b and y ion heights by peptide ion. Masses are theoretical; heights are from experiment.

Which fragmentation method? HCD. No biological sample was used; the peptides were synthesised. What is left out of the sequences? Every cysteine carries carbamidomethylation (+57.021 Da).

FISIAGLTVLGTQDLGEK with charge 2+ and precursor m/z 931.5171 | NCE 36
147.113 250 y1
261.160 999 b2
333.177 500 y3
348.192 644 b3
446.261 631 y4
561.288 342 y5
589.334 92 b6
689.346 184 y6
790.394 237 y7
847.416 999 y8
960.500 828 y9
1059.568 368 y10
1160.616 500 y11
1273.700 131 y12
1330.721 329 y13
1401.758 289 y14

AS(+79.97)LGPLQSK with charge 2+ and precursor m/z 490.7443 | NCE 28
147.113 60 y1
234.145 160 y2
239.043 60 b2
286.674 170 y5²⁺
315.184 170 y6²⁺
362.203 90 y3
371.727 30 y7²⁺
409.148 10 b4
475.287 40 y4
572.340 370 y5
629.362 999 y6
742.446 120 y7
909.444 10 y8

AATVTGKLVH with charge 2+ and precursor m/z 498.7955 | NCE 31
143.081 100 b2
156.077 999 y1
244.129 180 b3
255.145 70 y2
327.700 60 y6²⁺
343.198 20 b4
368.229 50 y3
377.235 80 y7²⁺
427.758 170 y8²⁺
463.277 80 y9²⁺
496.324 10 y4
553.346 130 y5
654.393 340 y6
742.446 20 b8
753.462 90 y7
841.514 30 b9
854.509 70 y8

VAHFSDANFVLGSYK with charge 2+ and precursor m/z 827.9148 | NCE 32
147.113 420 y1
171.113 57 b2
308.172 534 b3
310.176 386 y2
397.208 272 y3
454.230 999 y4
455.240 352 b4
495.227 148 b9²⁺
542.272 102 b5
544.762 102 b10²⁺
567.314 942 y5
657.299 125 b6
666.382 454 y6
728.336 114 b7
813.451 261 y7
842.379 295 b8
927.493 295 y8
989.448 340 b9
998.531 340 y9
1088.516 284 b10
1113.557 295 y10
1200.589 624 y11
1201.600 522 b11
1347.658 511 y12

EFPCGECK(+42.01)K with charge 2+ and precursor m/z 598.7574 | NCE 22
277.118 40 b2
460.702 999 y7²⁺
477.249 20 y3
534.236 20 y8²⁺
663.313 40 y5
823.344 20 y6
920.396 160 y7

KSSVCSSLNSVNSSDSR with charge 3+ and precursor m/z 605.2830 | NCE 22
262.151 70 y2
333.146 80 y6²⁺
377.178 30 y3
382.680 50 y7²⁺
402.235 30 b4
425.210 20 b8²⁺
426.196 40 y8²⁺
464.210 100 y4
482.232 70 b9²⁺
483.218 50 y9²⁺
525.748 280 b10²⁺
539.760 10 y10²⁺
551.242 200 y5
562.265 40 b5
575.282 70 b11²⁺
632.304 50 b12²⁺
665.285 999 y6
675.820 50 b13²⁺
706.807 10 y13²⁺
736.329 70 b7
764.353 90 y7
849.413 100 b8
851.385 80 y8
963.456 60 b9
965.428 60 y9
1050.488 110 b10
1149.557 40 b11

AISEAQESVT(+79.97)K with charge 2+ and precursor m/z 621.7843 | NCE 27
147.113 30 y1
185.128 300 b2
272.160 70 b3
328.127 30 y2
401.203 40 b4
421.686 20 y7²⁺
427.195 10 y3
472.240 50 b5
514.227 110 y4
529.724 90 y9²⁺
586.266 20 y10²⁺
600.299 20 b6
643.270 50 y5
729.341 20 b7
771.328 40 y6
842.366 270 y7
971.408 120 y8
1058.440 999 y9

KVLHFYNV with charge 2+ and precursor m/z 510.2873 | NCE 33
118.086 270 y1
228.171 108 b2
232.129 648 y2
239.660 81 b4²⁺
313.195 243 b5²⁺
341.255 162 b3
394.726 270 b6²⁺
395.193 81 y3
451.748 189 b7²⁺
478.314 999 b4
625.382 594 b5
679.320 216 y5
788.445 432 b6
792.404 135 y6
902.488 324 b7

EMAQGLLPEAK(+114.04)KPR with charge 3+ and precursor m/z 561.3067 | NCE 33
175.119 20 y1
261.090 80 b2
272.172 70 y2
321.706 10 y4²⁺
332.127 20 b3
357.224 30 y5²⁺
400.267 40 y3
421.746 30 y6²⁺
470.272 999 y7²⁺
526.814 230 y8²⁺
583.356 20 y9²⁺
611.867 270 y10²⁺
642.405 50 y4
675.896 40 y11²⁺
711.415 90 y12²⁺
713.442 140 y5
842.484 80 y6
939.537 879 y7
1052.621 100 y8
1222.727 30 y10

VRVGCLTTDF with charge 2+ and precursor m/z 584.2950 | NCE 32
166.086 779 y1
256.177 140 b2
281.113 609 y2
286.652 100 b5²⁺
343.194 60 b6²⁺
355.245 40 b3
382.161 80 y3
393.718 270 b7²⁺
412.267 80 b4
483.209 20 y4
572.297 539 b5
596.293 10 y5
685.381 799 b6
786.429 609 b7
887.477 370 b8
1002.504 999 b9
1068.514 30 y9

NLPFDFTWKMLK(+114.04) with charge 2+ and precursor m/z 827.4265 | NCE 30
228.134 100 b2
261.156 340 y1
325.187 80 b3
374.240 140 y2
505.280 90 y3
633.375 120 y4
713.863 999 y10²⁺
770.405 50 y11²⁺
819.455 160 y5
920.502 190 y6
1067.571 110 y7
1182.598 260 y8
1280.613 50 b10
1329.666 120 y9
1426.719 350 y10

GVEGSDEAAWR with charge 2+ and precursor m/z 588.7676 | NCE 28
157.097 529 b2
175.119 160 y1
286.140 90 b3
343.161 20 b4
361.198 250 y2
430.193 20 b5
432.235 320 y3
503.272 380 y4
510.723 110 y9²⁺
560.257 20 y10²⁺
632.315 230 y5
747.342 250 y6
834.374 280 y7
891.396 999 y8
1002.416 200 b10
1020.438 759 y9